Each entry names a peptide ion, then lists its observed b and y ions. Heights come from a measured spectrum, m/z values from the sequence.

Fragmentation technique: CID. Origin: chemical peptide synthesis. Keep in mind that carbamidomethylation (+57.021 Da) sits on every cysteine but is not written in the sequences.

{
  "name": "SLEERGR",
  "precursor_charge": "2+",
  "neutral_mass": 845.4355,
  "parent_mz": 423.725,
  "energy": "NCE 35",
  "peaks": {"175.119": [13, "y1+"], "201.123": [23, "b2+"], "232.140": [20, "y2+"], "259.146": [100, "y4++"], "308.158": [1, "b5++"], "323.667": [12, "y5++"], "330.166": [6, "b3+"], "380.209": [15, "y6++"], "388.242": [22, "y3+"], "459.209": [5, "b4+"], "517.284": [8, "y4+"], "615.310": [7, "b5+"], "646.327": [9, "y5+"], "672.331": [9, "b6+"], "759.411": [1, "y6+"]}
}

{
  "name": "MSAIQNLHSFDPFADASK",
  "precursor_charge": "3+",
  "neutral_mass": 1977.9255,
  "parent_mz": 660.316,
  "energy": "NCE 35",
  "peaks": {"219.080": [4, "b2+"], "234.145": [1, "y2+"], "246.127": [1, "y5++"], "290.117": [5, "b3+"], "305.182": [2, "y3+"], "368.187": [6, "y7++"], "403.201": [4, "b4+"], "420.209": [1, "y4+"], "425.701": [2, "y8++"], "448.226": [1, "b8++"], "491.246": [2, "y5+"], "499.235": [1, "y9++"], "531.260": [2, "b5+"], "542.751": [1, "y10++"], "565.277": [2, "b10++"], "611.280": [9, "y11++"], "622.790": [19, "b11++"], "638.314": [8, "y6+"], "645.302": [2, "b6+"], "667.822": [1, "y12++"], "671.316": [1, "b12++"], "724.844": [15, "y13++"], "735.367": [22, "y7+"], "744.851": [1, "b13++"], "758.387": [2, "b7+"], "780.369": [19, "b14++"], "788.873": [45, "y14++"], "837.883": [2, "b15++"], "845.415": [38, "y15++"], "850.394": [6, "y8+"], "873.401": [3, "b16++"], "880.934": [100, "y16++"], "895.445": [1, "b8+"], "916.917": [5, "b17++"], "924.450": [95, "y17++"], "982.477": [1, "b9+"], "997.463": [2, "y9+"], "1084.495": [4, "y10+"], "1129.546": [1, "b10+"], "1221.553": [1, "y11+"], "1244.573": [3, "b11+"], "1334.638": [1, "y12+"], "1341.626": [1, "b12+"], "1448.680": [1, "y13+"], "1576.739": [1, "y14+"]}
}

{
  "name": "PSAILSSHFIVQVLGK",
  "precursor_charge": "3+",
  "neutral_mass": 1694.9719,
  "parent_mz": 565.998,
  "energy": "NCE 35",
  "peaks": {"185.092": [5, "b2+"], "204.134": [4, "y2+"], "256.129": [5, "b3+"], "317.218": [3, "y3+"], "322.211": [1, "y6++"], "369.213": [5, "b4+"], "378.753": [1, "y7++"], "397.214": [18, "b8++"], "416.287": [3, "y4+"], "452.287": [2, "y8++"], "470.748": [14, "b9++"], "482.297": [4, "b5+"], "520.816": [8, "y9++"], "527.290": [5, "b10++"], "544.345": [6, "y5+"], "569.329": [1, "b6+"], "576.824": [2, "b11++"], "607.848": [17, "y11++"], "640.854": [10, "b12++"], "643.414": [17, "y6+"], "656.361": [1, "b7+"], "664.390": [42, "y12++"], "690.388": [6, "b13++"], "720.932": [26, "y13++"], "746.930": [2, "b14++"], "756.451": [100, "y14++"], "756.498": [100, "y7+"], "775.440": [2, "b15++"], "793.420": [6, "b8+"], "799.967": [83, "y15++"], "903.566": [17, "y8+"], "940.489": [3, "b9+"], "1040.625": [2, "y9+"], "1053.573": [3, "b10+"], "1127.657": [1, "y10+"], "1152.641": [1, "b11+"], "1214.689": [1, "y11+"], "1280.700": [1, "b12+"], "1327.773": [1, "y12+"], "1379.768": [1, "b13+"]}
}

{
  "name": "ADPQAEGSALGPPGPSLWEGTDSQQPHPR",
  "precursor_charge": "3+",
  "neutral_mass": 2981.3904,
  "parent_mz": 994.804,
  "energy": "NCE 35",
  "peaks": {"284.124": [1, "b3+"], "409.231": [1, "y3+"], "412.183": [1, "b4+"], "425.220": [1, "y7++"], "483.220": [3, "b5+"], "506.283": [5, "y4+"], "533.257": [1, "y9++"], "612.262": [5, "b6+"], "634.342": [2, "y5+"], "669.284": [2, "b7+"], "719.329": [3, "y12++"], "756.316": [4, "b8+"], "762.401": [1, "y6+"], "775.871": [1, "y13++"], "819.387": [2, "y14++"], "827.353": [12, "b9+"], "849.433": [9, "y7+"], "867.913": [3, "y15++"], "896.424": [7, "y16++"], "940.437": [34, "b10+"], "944.950": [5, "y17++"], "964.460": [4, "y8+"], "997.458": [1, "b11+"], "1021.988": [100, "y19++"], "1065.507": [1, "y9+"], "1094.511": [1, "b12+"], "1114.048": [14, "y21++"], "1122.529": [4, "y10+"], "1157.564": [8, "y22++"], "1186.075": [20, "y23++"], "1191.564": [1, "b13+"], "1248.585": [1, "b14+"], "1250.596": [9, "y24++"], "1251.571": [6, "y11+"], "1286.115": [2, "y25++"], "1350.144": [1, "y26++"], "1432.670": [1, "b16+"], "1437.651": [2, "y12+"], "1456.184": [1, "y28++"], "1545.754": [1, "b17+"], "1637.767": [1, "y14+"], "1731.834": [1, "b18+"], "1734.819": [1, "y15+"], "1791.841": [1, "y16+"], "1860.876": [1, "b19+"], "1888.894": [1, "y17+"], "1917.898": [1, "b20+"], "1985.946": [1, "y18+"]}
}

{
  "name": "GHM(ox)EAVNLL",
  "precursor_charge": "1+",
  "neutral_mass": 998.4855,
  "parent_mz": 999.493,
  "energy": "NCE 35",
  "peaks": {"342.123": [1, "b3+"], "359.229": [1, "y3+"], "471.166": [2, "b4+"], "529.334": [1, "y5+"], "542.203": [10, "b5+"], "641.271": [29, "b6+"], "658.377": [2, "y6+"], "755.314": [23, "b7+"], "805.412": [7, "y7+"], "868.398": [100, "b8+"], "942.471": [1, "y8+"]}
}

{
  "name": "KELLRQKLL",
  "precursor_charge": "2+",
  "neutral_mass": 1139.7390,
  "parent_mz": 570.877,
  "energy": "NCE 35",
  "peaks": {"245.186": [2, "y2+"], "258.145": [3, "b2+"], "320.711": [1, "b5++"], "329.224": [1, "y5++"], "371.229": [4, "b3+"], "373.281": [1, "y3+"], "384.740": [2, "b6++"], "385.766": [1, "y6++"], "442.308": [3, "y7++"], "448.787": [34, "b7++"], "484.313": [6, "b4+"], "501.340": [2, "y4+"], "505.329": [100, "b8++"], "506.829": [18, "y8++"], "640.414": [7, "b5+"], "657.441": [6, "y5+"], "768.473": [6, "b6+"], "770.525": [7, "y6+"], "883.609": [15, "y7+"], "896.568": [6, "b7+"], "1009.652": [1, "b8+"], "1012.651": [10, "y8+"]}
}

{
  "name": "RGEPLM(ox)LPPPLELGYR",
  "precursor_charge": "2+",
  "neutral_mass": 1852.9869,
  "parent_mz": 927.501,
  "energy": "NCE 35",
  "peaks": {"338.182": [2, "y2+"], "343.172": [38, "b3+"], "395.204": [3, "y3+"], "440.225": [3, "b4+"], "472.764": [3, "y8++"], "504.271": [7, "b9++"], "508.288": [100, "y4+"], "521.290": [2, "y9++"], "552.797": [5, "b10++"], "553.309": [9, "b5+"], "577.832": [4, "y10++"], "609.339": [6, "b11++"], "637.330": [5, "y5+"], "651.350": [1, "y11++"], "673.860": [12, "b12++"], "700.345": [14, "b6+"], "730.403": [1, "b13++"], "750.414": [20, "y6+"], "756.418": [11, "y13++"], "758.913": [4, "b14++"], "813.429": [93, "b7+"], "820.939": [3, "y14++"], "840.445": [9, "b15++"], "847.467": [11, "y7+"], "849.450": [4, "y15++"], "910.482": [47, "b8+"], "944.520": [7, "y8+"], "1007.534": [4, "b9+"], "1041.573": [81, "y9+"], "1104.587": [3, "b10+"], "1154.657": [20, "y10+"], "1217.671": [10, "b11+"], "1301.692": [3, "y11+"], "1346.714": [82, "b12+"], "1414.776": [1, "y12+"], "1459.798": [12, "b13+"], "1511.829": [39, "y13+"], "1516.819": [3, "b14+"], "1640.872": [2, "y14+"], "1679.883": [17, "b15+"], "1697.893": [9, "y15+"]}
}

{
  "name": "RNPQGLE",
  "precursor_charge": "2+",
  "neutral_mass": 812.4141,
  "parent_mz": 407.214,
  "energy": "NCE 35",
  "peaks": {"148.060": [40, "y1+"], "248.635": [1, "b4++"], "261.145": [7, "y2+"], "271.151": [16, "b2+"], "277.146": [5, "b5++"], "318.166": [67, "y3+"], "333.688": [55, "b6++"], "368.204": [4, "b3+"], "446.225": [1, "y4+"], "496.263": [24, "b4+"], "543.277": [18, "y5+"], "553.284": [22, "b5+"], "657.320": [3, "y6+"], "666.368": [100, "b6+"]}
}

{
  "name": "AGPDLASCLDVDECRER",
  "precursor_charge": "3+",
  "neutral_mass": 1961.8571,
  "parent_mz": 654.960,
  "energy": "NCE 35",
  "peaks": {"226.119": [1, "b3+"], "304.162": [1, "y2+"], "310.650": [1, "y4++"], "341.146": [3, "b4+"], "375.172": [2, "y5++"], "432.685": [1, "y6++"], "454.230": [9, "b5+"], "460.263": [1, "y3+"], "482.219": [8, "y7++"], "525.267": [6, "b6+"], "539.733": [2, "y8++"], "596.275": [3, "y9++"], "620.293": [1, "y4+"], "676.290": [5, "y10++"], "719.806": [57, "y11++"], "749.336": [1, "y5+"], "755.325": [100, "y12++"], "772.329": [1, "b8+"], "811.867": [32, "y13++"], "830.359": [1, "b15++"], "864.363": [1, "y6+"], "869.380": [16, "y14++"], "885.413": [1, "b9+"], "894.880": [1, "b16++"], "917.907": [13, "y15++"], "946.417": [2, "y16++"], "963.431": [1, "y7+"], "1000.440": [1, "b10+"], "1078.458": [1, "y8+"], "1099.509": [1, "b11+"], "1191.542": [1, "y9+"], "1214.536": [1, "b12+"], "1343.578": [1, "b13+"]}
}